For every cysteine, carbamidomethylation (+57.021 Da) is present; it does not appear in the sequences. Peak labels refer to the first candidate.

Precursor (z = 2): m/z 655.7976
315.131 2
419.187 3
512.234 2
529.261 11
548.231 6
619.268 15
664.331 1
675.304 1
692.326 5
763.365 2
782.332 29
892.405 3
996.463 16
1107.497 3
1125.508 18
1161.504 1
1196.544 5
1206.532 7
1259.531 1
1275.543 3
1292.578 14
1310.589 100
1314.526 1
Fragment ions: b3 = 315.131, y3 = 419.187, b4-17 = 512.234, b4 = 529.261, y4 = 548.231, y5 = 619.268, a5 = 664.331, b5-17 = 675.304, b5 = 692.326, b6 = 763.365, y6 = 782.332, b7 = 892.405, y7 = 996.463, y8-18 = 1107.497, y8 = 1125.508, y9 = 1196.544, prec = 1310.589
Suggested sequence: NAEK[+86.0368]YAEEDR
Certainty: high
Molecular formula: C54H83N15O23
Intensity explained: 89%
Residues the ladder does not order: E8-R10

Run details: Organism(s): Mus musculus. Sample conditions: material: kidney. Enzyme: trypsin. Spectrometer: timsTOF Pro. Note that fragments of known charge are reported as if singly charged.